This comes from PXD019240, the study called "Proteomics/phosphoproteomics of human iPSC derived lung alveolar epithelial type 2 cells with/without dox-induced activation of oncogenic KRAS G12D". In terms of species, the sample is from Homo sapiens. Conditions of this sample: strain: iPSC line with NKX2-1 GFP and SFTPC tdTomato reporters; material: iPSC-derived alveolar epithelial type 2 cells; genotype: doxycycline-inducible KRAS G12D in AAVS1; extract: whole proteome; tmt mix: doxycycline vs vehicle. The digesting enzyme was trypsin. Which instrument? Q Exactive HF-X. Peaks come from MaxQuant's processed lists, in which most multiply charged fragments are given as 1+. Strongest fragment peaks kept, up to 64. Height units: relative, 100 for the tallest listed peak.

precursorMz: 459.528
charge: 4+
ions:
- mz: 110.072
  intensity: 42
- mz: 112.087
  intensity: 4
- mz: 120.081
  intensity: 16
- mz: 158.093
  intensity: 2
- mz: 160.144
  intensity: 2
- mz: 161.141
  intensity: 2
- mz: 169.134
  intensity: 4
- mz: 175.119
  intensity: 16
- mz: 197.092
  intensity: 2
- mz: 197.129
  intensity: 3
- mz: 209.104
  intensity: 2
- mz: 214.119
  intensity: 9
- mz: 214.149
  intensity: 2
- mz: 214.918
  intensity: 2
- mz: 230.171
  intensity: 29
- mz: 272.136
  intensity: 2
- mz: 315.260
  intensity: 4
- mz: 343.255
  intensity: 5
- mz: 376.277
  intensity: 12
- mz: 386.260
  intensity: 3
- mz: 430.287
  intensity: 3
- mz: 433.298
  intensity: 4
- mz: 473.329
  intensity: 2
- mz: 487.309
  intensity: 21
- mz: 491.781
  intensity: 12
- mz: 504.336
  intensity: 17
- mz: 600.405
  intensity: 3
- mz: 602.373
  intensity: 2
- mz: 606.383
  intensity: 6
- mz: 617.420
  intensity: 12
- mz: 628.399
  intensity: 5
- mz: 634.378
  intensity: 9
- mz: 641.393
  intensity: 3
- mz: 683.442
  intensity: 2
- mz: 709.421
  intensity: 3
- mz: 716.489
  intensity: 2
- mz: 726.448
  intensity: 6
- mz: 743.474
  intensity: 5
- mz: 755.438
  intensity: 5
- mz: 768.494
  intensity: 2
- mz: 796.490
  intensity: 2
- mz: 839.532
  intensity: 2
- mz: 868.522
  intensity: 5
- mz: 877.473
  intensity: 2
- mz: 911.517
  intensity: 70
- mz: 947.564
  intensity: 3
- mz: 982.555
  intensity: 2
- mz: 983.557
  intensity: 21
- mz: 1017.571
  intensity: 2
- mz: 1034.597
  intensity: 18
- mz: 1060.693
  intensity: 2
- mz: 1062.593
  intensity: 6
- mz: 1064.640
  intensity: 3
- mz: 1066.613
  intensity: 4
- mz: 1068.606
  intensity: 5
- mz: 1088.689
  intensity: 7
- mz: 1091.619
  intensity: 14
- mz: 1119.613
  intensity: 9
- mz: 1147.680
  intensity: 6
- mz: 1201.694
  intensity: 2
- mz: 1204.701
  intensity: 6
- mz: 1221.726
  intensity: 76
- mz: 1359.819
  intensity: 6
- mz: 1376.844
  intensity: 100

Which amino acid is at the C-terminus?
Lysine, symbol K.

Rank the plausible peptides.
[TMT6plex]-RIEPADAHVLQK[TMT6plex] (secure, 98%)

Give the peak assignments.
imm(H) 110.072, imm(R-NH3) 112.087, cleaved tag 230.171, y1 376.277, y2-NH3 487.309, b7²⁺ 491.781, y2 504.336, a3 600.405, y3 617.420, b3 628.399, y4 716.489, a5 768.494, b5 796.490, b6 911.517, b7 982.555, a8 1091.619, b8 1119.613

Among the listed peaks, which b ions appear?
b3, b5, b6, b7 and b8.